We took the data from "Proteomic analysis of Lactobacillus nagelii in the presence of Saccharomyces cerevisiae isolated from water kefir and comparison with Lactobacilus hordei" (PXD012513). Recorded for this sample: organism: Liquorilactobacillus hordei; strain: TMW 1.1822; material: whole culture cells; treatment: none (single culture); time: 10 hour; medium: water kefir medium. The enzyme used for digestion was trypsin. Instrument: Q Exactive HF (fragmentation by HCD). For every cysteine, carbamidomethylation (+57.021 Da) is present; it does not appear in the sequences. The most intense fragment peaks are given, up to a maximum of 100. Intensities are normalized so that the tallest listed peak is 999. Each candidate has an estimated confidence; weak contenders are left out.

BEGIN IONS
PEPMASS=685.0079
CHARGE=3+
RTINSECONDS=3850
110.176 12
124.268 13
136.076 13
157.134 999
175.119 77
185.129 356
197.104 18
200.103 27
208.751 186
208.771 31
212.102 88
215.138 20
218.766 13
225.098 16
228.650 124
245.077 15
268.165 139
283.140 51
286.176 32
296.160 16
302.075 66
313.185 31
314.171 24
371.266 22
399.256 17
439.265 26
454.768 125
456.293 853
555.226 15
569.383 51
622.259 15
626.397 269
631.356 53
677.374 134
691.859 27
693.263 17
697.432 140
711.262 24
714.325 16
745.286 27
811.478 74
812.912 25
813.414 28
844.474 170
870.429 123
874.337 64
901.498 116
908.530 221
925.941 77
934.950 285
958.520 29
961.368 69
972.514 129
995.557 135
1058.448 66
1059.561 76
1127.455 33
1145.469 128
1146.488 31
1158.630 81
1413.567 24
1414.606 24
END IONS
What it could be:
1) AIEDNQSHYSPNAGIPALR [near certain, 99%]
Mods: none
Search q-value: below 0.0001
Source protein: Aminotransferase (BSQ49_04260, A0A3S6QNF0)
Location: 54-72
Identified fragments: a2 157.13 | y4 456.29 | b2 185.13 | y17 2+ 934.95 | y6 626.40 | y9 908.53 | y7 697.43 | int. GIP 268.17 | y10 995.56 | b10 1145.47 | y9 2+ 454.77 | y4 2+ 228.65 | y16 2+ 870.43 | int. PN 212.10 | y11 1158.63 | y17-H2O 2+ 925.94 | y1 175.12 | y8 811.48 | b9 1058.45 | y5 569.38 | int. PNA 283.14 | b10-H2O 1127.46 | a3 286.18 | y15 2+ 13C 813.41 | y13 2+ 691.86 | y4-NH3 439.27 | y15 2+ 812.91 | b3 314.17 | int. SH-CO 197.10 | int. SH 225.10 | b13 2+ 714.33 | b3-H2O 296.16 | int. ED 245.08 | Imm-Y 136.08